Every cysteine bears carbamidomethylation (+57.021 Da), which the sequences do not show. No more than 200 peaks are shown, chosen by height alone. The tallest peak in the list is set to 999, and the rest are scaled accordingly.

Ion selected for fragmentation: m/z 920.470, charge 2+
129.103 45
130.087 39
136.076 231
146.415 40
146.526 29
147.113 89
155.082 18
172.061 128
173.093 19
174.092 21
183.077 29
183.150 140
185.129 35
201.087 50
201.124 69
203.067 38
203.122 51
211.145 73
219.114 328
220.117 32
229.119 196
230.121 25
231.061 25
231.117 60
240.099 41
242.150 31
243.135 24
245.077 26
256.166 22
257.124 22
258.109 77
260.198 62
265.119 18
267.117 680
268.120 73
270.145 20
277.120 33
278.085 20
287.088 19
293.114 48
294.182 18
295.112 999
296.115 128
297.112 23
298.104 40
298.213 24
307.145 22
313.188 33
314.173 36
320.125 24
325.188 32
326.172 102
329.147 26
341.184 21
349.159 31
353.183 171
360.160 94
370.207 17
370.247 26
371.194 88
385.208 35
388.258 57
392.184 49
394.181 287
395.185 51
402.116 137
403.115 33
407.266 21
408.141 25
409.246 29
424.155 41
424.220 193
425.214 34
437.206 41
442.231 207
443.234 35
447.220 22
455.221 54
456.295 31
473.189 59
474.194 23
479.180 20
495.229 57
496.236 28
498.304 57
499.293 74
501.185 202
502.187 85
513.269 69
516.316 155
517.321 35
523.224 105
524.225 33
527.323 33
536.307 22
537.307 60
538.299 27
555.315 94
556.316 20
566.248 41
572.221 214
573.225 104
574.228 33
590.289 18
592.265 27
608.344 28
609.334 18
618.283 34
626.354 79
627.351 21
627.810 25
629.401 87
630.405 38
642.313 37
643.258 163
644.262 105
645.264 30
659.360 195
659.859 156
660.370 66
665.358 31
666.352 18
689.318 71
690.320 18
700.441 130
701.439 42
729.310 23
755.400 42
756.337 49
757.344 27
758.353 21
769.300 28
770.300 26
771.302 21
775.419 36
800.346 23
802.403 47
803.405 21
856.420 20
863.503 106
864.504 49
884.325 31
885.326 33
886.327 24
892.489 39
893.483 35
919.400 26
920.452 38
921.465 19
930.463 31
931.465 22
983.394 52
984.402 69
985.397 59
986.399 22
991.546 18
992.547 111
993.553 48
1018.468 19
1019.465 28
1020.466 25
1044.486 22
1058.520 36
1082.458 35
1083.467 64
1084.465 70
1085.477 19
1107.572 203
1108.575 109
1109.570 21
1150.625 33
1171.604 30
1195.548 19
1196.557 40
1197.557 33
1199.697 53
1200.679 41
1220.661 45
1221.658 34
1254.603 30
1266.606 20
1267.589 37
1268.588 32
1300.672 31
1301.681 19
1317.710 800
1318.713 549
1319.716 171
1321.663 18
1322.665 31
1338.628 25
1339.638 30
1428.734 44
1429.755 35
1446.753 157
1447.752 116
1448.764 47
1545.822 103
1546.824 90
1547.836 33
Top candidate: YMVEPIDEYAIQQLK
Match confidence: 0.99
Close rivals: n/a
Mods: none | Molecular formula: C84H130N18O26S | Bond coverage: 13 of 14 | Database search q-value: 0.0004 | Order not fixed by the main ion series: Y1-M2
Annotated peaks: y1-H2O 129.10, y1-NH3 130.09, Y immonium 136.08, y1 147.11, internal PI-CO 183.15, internal AI 185.13, internal VE-CO 201.12, internal MV-CO 203.12, internal PI 211.15, internal VE 229.12, internal VE isotope 230.12, internal MV 231.12, internal IQ 242.15, internal DE 245.08, internal QQ 257.12, y2 260.20, internal EY-CO 265.12, a2 267.12, a2 isotope 268.12, internal EY 293.11, b2 295.11, b2 isotope 296.12, internal AIQ 313.19, internal VEP 326.17, internal MVE 360.16, y3-H2O 370.25, y3 388.26, b3 394.18, b3 isotope 395.19, internal DEY 408.14, internal DEYA 479.18, a4 495.23, a4 isotope 496.24, y4-H2O 498.30, y4-NH3 499.29, y4 516.32, y4 isotope 517.32, b4 523.22, b4 isotope 524.23, internal PIDEY 618.28, y5 629.40, y5 isotope 630.41, y11++ 659.36, y11++ isotope 659.86, internal PIDEYA 689.32, internal PIDEYA isotope 690.32, y6 700.44, y6 isotope 701.44, y7 863.50, y7 isotope 864.50, y8 992.55, y8 isotope 993.55, y9 1107.57, y9 isotope 1108.58, y9 2nd isotope 1109.57, y10 1220.66, y10 isotope 1221.66, y11-NH3 1300.67, y11-NH3 isotope 1301.68, y11 1317.71, y11 isotope 1318.71, y11 2nd isotope 1319.72, y12-H2O 1428.73, y12 1446.75, y12 isotope 1447.75, y12 2nd isotope 1448.76, y13 1545.82, y13 isotope 1546.82, y13 2nd isotope 1547.84

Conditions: Material from Nematostella vectensis was analysed. Sample conditions: material: whole polyps (3 females pooled); strain: North Carolina population; treatment: control (20 °C, normal conditions). Proteins were proteolysed with trypsin. These are HCD spectra acquired on Q Exactive.